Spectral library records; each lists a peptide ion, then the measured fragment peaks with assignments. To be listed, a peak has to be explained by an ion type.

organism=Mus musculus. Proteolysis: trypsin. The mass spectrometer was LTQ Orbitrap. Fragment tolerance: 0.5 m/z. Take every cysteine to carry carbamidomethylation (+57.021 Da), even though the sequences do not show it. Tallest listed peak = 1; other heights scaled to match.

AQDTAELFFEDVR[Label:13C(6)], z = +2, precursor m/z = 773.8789
280.30; 0.20 y2
395.35; 0.15 y3
487.30; 0.15 b5
524.23; 0.26 y4
598.25; 0.14 b6-18
653.32; 0.23 y5-18
671.42; 0.89 y5
701.41; 0.10 a7
711.38; 0.30 b7-18
818.40; 1.00 y6
858.42; 0.16 b8-18
876.40; 0.35 b8
931.54; 0.59 y7
1060.54; 0.61 y8
1131.71; 0.33 y9
1152.64; 0.15 b10
1347.65; 0.44 y11
Confidence in the match: high, 99%

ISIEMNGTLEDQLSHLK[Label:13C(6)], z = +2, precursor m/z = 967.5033
490.41; 0.31 y4
603.35; 0.19 y5
714.50; 0.22 y6-17
715.53; 0.11 y6-17+i
731.37; 0.47 y6
732.41; 0.09 y6+i
746.39; 0.19 y13(2+)
811.02; 0.62 y14(2+)
828.46; 0.14 b8-18 or y7-18
846.47; 0.44 y7 or b8
867.51; 0.28 y15(2+)
891.69; 0.13 b16(2+)
911.29; 0.22 y16(2+)
957.48; 0.09 y8-18
958.71; 1.00 parent-18(2+)
975.59; 0.10 y8
1088.58; 0.48 y9 or b10
1186.50; 0.12 b11-17
1189.64; 0.14 y10
1190.72; 0.13 y10+i
1228.69; 0.10 y11-18
1246.72; 0.52 y11
1247.76; 0.18 y11+i
1342.77; 0.15 y12-18
1343.69; 0.10 y12-18+i
1360.76; 0.53 y12
1361.57; 0.26 y12+i
1444.61; 0.09 b13
1491.93; 0.26 y13
1492.84; 0.12 y13+i
1781.80; 0.11 b16
Confidence in the match: high, 99%